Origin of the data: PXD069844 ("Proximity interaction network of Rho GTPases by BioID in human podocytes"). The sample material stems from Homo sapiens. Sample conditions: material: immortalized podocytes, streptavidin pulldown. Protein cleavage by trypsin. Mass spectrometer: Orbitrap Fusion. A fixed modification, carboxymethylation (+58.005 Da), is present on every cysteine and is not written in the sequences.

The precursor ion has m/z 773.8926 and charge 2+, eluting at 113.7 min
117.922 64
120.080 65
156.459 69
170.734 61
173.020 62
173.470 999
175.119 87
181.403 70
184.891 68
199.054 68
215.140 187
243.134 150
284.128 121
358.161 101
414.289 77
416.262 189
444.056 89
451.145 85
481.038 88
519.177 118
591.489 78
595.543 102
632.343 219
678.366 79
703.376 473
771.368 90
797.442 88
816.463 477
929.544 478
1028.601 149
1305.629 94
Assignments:
- 175.119: y(1) +R
- 416.262: y(4) +VAA
- 632.343: y(6) +TD
- 703.376: y(7) +A
- 816.463: y(8) +L
- 929.544: y(9) +L
- 243.134: b(2) +LE
- 358.161: b(3) +D
- 519.177: b(4) +C
- 215.140: a(2)
Peptide call: LEDCVLLATDVAAR
ID confidence: very strong
Alternative assignments: none
Molecular formula: C65H111N17O24S
Theoretical neutral mass: 1545.7709 Da
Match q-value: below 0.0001
Precursor neutral mass: 1545.771 Da